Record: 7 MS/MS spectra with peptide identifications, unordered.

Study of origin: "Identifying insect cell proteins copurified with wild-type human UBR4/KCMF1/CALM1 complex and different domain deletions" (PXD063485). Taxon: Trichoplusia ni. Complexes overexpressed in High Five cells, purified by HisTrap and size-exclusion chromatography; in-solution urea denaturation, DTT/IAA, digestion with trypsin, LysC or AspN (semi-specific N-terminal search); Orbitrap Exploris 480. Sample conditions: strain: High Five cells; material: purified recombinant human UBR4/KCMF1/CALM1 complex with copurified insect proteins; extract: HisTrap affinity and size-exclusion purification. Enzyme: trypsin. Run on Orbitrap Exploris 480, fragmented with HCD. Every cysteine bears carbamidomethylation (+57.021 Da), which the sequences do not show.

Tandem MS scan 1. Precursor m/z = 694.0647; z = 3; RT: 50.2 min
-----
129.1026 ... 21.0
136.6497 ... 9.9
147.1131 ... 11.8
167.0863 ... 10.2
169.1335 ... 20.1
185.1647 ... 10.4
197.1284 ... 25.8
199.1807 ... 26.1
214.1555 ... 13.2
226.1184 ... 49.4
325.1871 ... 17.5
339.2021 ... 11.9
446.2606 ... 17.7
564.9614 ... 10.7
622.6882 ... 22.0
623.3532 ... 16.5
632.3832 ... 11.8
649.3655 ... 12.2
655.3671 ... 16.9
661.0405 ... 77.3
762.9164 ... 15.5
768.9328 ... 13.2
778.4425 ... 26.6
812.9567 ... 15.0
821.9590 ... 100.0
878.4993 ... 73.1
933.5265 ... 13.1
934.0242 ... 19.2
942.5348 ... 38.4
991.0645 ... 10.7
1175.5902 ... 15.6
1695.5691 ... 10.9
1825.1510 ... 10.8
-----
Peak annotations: y(1) at 147.1131, y(4) at 446.2606, y(15)^2 at 778.4425, y(16)^2 at 821.9590, y(17)^2 at 878.4993, y(18)^2 at 942.5348, y(19)^2 at 991.0645, y(19)^3 at 661.0405, b(2) at 197.1284, b(3) at 325.1871, y(1)-H2O at 129.1026, y(16)-H2O^2 at 812.9567, y(18)-H2O^2 at 933.5265, y(18)-NH3^2 at 934.0242, a(2) at 169.1335, internal PQ at 226.1184, internal PQI at 339.2021
Call: VPQISSSATKPRAIPTPTTK [highly likely]

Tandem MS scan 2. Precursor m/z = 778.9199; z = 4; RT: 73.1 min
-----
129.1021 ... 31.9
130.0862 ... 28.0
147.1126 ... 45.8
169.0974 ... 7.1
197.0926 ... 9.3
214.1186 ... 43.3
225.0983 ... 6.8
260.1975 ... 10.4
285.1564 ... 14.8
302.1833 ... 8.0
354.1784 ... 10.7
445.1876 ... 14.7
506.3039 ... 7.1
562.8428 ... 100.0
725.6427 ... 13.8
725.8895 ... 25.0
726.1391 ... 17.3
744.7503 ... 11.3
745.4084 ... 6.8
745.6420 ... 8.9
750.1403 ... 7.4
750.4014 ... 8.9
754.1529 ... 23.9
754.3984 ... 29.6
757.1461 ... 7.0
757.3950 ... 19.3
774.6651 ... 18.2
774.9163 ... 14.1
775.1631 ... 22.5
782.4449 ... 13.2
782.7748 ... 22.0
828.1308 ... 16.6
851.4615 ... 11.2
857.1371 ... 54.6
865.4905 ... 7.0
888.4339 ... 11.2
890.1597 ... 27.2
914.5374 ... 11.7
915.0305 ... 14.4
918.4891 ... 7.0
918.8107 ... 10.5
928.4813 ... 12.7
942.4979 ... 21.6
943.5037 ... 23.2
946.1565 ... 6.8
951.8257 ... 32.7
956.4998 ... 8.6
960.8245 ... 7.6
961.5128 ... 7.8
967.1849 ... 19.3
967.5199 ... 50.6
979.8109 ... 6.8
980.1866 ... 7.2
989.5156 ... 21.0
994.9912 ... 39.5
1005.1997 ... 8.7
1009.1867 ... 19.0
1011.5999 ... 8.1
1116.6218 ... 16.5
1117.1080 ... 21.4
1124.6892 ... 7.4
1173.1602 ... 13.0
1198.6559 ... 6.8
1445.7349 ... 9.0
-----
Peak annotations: y(1) at 147.1126, y(2) at 260.1975, y(9) at 914.5374, y(10) at 1011.5999, y(10)^2 at 506.3039, y(11) at 1124.6892, y(11)^2 at 562.8428, y(20)^2 at 1116.6218, y(20)^3 at 744.7503, y(21)^2 at 1173.1602, y(21)^3 at 782.4449, y(22)^3 at 828.1308, y(23)^3 at 857.1371, y(24)^3 at 890.1597, y(25)^3 at 943.5037, y(26)^3 at 967.1849, y(26)^4 at 725.6427, y(27)^3 at 1005.1997, y(27)^4 at 754.1529, b(2) at 214.1186, b(3) at 285.1564, b(4) at 445.1876, b(17)^2 at 994.9912, b(20)^3 at 757.3950, b(26)^3 at 951.8257, b(27)^3 at 989.5156, y(1)-H2O at 129.1021, y(1)-NH3 at 130.0862, b(2)-NH3 at 197.0926, b(16)-H2O^2 at 928.4813, precursor-NH3^4 at 774.6651, internal PA at 169.0974, internal SH at 225.0983, y(26)^4 isotope at 725.8895, y(26)^4 2nd isotope at 726.1391, y(27)^4 isotope at 754.3984, precursor-NH3^4 isotope at 774.9163, precursor-NH3^4 2nd isotope at 775.1631, y(21)^3 isotope at 782.7748, y(26)^3 isotope at 967.5199
Call: VNACVSHLEQFPVRVHDLPARPATSALK [almost certain]

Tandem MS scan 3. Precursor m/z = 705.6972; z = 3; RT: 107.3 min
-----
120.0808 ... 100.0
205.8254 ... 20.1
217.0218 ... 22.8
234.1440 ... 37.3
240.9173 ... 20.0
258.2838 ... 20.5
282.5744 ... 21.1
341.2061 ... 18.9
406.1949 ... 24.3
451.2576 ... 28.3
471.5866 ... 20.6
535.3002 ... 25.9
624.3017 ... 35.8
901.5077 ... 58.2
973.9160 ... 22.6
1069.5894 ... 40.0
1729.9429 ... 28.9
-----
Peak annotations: y(2) at 234.1440, y(4) at 406.1949, y(6) at 624.3017, b(7) at 901.5077, b(7)^2 at 451.2576, b(9) at 1069.5894, b(9)^2 at 535.3002, imm F at 120.0808
Call: IHVRTFFPAFFQAFGDSK [highly likely]

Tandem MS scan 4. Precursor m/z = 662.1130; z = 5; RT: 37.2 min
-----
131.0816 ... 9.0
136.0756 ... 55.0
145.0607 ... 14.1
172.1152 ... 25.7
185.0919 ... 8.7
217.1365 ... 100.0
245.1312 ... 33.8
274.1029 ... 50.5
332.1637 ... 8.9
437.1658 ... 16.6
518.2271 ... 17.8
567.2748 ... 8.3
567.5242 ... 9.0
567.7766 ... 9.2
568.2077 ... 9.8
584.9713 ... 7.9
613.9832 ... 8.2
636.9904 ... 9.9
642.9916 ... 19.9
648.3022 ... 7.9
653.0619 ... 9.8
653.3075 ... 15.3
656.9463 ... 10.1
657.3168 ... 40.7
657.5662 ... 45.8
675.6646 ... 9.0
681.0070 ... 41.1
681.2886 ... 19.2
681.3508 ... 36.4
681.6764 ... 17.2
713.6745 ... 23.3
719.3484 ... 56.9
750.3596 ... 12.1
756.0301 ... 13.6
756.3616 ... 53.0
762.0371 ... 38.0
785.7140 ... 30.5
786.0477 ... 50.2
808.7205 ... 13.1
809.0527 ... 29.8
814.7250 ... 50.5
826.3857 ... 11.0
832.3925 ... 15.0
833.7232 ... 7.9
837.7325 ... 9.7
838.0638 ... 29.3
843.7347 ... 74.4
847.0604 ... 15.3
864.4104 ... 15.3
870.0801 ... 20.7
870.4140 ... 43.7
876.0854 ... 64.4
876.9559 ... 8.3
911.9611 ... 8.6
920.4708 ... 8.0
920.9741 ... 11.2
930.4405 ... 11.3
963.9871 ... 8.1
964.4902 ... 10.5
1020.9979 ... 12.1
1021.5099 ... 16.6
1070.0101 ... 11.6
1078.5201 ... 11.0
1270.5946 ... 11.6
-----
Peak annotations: y(15)^2 at 876.9559, y(15)^3 at 584.9713, y(16)^2 at 920.4708, y(16)^3 at 613.9832, y(17)^2 at 963.9871, y(17)^3 at 642.9916, y(18)^2 at 1020.9979, y(18)^3 at 681.0070, y(19)^2 at 1078.5201, y(19)^3 at 719.3484, y(20)^3 at 762.0371, y(21)^3 at 785.7140, y(22)^3 at 814.7250, y(23)^3 at 843.7347, y(24)^3 at 876.0854, y(25)^3 at 930.4405, b(2) at 245.1312, b(3) at 332.1637, b(5) at 518.2271, b(6) at 681.2886, y(16)-NH3^2 at 911.9611, y(19)-NH3^2 at 1070.0101, a(2) at 217.1365, internal SG at 145.0607, internal PS at 185.0919, internal SGE at 274.1029, internal SGEY at 437.1658, imm Y at 136.0756, y(21)^3 isotope at 786.0477, y(16)^2 isotope at 920.9741, y(17)^2 isotope at 964.4902
Call: MLSGEYPSSAQDNSSSSAADTRRRHHPFSK [highly likely]

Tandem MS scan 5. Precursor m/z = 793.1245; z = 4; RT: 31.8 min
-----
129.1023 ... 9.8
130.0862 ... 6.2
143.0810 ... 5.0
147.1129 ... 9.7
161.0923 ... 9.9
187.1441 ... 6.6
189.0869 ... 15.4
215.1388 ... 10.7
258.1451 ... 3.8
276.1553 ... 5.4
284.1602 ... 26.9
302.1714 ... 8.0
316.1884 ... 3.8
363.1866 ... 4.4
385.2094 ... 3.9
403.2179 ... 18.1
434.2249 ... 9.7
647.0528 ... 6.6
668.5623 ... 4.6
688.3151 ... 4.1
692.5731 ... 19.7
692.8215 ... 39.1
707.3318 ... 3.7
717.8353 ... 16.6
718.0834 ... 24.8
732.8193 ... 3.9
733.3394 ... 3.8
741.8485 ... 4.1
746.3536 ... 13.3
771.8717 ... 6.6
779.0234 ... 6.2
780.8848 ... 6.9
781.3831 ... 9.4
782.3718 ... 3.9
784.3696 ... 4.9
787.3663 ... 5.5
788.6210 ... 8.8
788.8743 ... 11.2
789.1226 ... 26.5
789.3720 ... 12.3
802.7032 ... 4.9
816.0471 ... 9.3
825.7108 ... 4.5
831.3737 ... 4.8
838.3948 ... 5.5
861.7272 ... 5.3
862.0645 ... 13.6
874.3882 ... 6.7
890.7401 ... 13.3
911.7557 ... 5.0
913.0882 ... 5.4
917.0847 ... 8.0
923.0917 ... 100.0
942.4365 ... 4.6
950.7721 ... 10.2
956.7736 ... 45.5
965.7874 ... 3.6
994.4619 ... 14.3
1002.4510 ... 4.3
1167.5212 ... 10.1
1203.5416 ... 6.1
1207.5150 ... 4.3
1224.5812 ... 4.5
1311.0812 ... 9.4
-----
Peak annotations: y(1) at 147.1129, y(2) at 276.1553, y(3) at 363.1866, y(4) at 434.2249, y(7) at 733.3394, y(15)^2 at 780.8848, y(16)^2 at 838.3948, y(23)^3 at 816.0471, y(24)^3 at 861.7272, y(25)^3 at 890.7401, y(26)^3 at 923.0917, y(27)^3 at 956.7736, y(27)^4 at 717.8353, y(28)^3 at 994.4619, b(2) at 189.0869, b(3) at 302.1714, b(4) at 403.2179, y(1)-H2O at 129.1023, y(1)-NH3 at 130.0862, y(2)-H2O at 258.1451, y(15)-H2O^2 at 771.8717, b(3)-H2O at 284.1602, b(4)-H2O at 385.2094, a(2) at 161.0923, precursor-H2O^4 at 788.6210, precursor-NH3^4 at 788.8743, internal TI-CO at 187.1441, internal TI at 215.1388, internal TIT at 316.1884, y(27)^4 isotope at 718.0834, y(15)^2 isotope at 781.3831, precursor-NH3^4 isotope at 789.1226, precursor-NH3^4 2nd isotope at 789.3720, y(24)^3 isotope at 862.0645
Call: STITPSHSHSRSTDDSGINVSRNPSDASEK [highly likely]

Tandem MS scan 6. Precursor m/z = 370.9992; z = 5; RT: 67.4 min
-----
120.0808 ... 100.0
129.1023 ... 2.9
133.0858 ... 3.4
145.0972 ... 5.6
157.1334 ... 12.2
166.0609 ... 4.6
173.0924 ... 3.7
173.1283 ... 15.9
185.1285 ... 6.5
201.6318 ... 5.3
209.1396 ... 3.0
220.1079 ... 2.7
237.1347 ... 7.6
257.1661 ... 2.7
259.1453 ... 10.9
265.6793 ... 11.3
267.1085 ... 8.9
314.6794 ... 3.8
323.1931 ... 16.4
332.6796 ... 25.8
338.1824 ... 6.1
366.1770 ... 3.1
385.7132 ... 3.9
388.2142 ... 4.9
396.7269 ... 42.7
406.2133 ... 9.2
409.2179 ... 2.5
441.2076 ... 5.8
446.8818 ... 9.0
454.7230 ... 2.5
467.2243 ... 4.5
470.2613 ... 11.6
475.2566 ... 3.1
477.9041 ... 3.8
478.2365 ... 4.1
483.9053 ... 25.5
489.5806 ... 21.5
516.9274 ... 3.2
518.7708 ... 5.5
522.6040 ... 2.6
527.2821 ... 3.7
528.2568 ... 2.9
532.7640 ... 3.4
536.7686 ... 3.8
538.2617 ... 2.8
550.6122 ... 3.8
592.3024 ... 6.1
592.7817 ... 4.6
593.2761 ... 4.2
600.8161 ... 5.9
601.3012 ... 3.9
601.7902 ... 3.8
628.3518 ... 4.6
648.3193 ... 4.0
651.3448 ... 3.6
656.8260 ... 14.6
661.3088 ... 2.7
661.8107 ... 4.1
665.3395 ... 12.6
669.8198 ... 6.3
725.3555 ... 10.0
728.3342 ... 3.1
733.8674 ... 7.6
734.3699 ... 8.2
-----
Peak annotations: y(4)^2 at 265.6793, y(5)^2 at 323.1931, y(6)^2 at 396.7269, y(7)^2 at 470.2613, y(8)^2 at 527.2821, y(9)^2 at 600.8161, y(10)^2 at 665.3395, y(11)^2 at 733.8674, y(11)^3 at 489.5806, y(12)^3 at 522.6040, b(2) at 185.1285, b(6) at 651.3448, b(11)^2 at 661.3088, b(13)^3 at 516.9274, y(1)-H2O at 129.1023, y(4)-NH3^2 at 257.1661, y(5)-NH3 at 628.3518, y(5)-NH3^2 at 314.6794, y(6)-NH3^2 at 388.2142, y(8)-NH3^2 at 518.7708, y(9)-NH3^2 at 592.3024, y(10)-NH3^2 at 656.8260, y(11)-NH3^2 at 725.3555, a(2) at 157.1334, internal AT-CO at 145.0972, internal AT at 173.0924, internal VH-CO at 209.1396, internal VH at 237.1347, internal HE at 267.1085, internal TVH at 338.1824, internal VHE at 366.1770, internal ATVH at 409.2179, internal TVHE at 467.2243, imm F at 120.0808, b(11)^2 isotope at 661.8107, y(11)^2 isotope at 734.3699
Call: LATVHEFNFFDRARK [almost certain]

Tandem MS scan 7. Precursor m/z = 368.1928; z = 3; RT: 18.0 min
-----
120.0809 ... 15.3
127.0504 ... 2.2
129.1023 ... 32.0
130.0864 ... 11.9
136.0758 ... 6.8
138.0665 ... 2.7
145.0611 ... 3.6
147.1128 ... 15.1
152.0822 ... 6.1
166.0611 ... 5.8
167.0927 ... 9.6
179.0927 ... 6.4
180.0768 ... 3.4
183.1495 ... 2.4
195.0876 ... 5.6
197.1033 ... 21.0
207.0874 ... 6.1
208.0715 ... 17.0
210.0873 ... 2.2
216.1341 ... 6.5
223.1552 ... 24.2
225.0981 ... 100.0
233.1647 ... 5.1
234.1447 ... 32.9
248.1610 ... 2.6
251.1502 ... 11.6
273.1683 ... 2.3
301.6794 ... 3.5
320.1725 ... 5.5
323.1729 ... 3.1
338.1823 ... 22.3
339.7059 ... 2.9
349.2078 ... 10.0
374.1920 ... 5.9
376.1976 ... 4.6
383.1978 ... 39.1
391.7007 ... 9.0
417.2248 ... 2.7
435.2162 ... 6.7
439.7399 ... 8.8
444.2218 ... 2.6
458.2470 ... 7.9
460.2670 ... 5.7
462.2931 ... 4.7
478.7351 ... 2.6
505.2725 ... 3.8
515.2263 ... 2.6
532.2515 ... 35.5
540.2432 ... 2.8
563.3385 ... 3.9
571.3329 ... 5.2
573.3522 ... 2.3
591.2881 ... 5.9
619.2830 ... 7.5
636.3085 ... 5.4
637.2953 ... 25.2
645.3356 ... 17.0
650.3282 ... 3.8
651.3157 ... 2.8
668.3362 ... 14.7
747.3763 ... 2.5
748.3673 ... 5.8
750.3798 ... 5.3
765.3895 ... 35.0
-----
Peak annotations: y(1) at 147.1128, y(2) at 234.1447, y(4) at 505.2725, y(5) at 668.3362, y(6) at 765.3895, y(6)^2 at 383.1978, y(7)^2 at 439.7399, b(2) at 225.0981, b(3) at 338.1823, b(7)^2 at 435.2162, b(8)^2 at 478.7351, y(1)-H2O at 129.1023, y(1)-NH3 at 130.0864, y(2)-H2O at 216.1341, y(5)-H2O at 650.3282, y(5)-NH3 at 651.3157, y(6)-H2O at 747.3763, y(6)-NH3 at 748.3673, y(6)-H2O^2 at 374.1920, b(2)-H2O at 207.0874, b(3)-H2O at 320.1725, b(4)-H2O at 417.2248, a(2) at 197.1033, internal HI-CO at 223.1552, internal HI at 251.1502, internal PYRD at 532.2515, internal PYRDS at 619.2830, imm Y at 136.0758
Call: SHIPYRDSK [almost certain]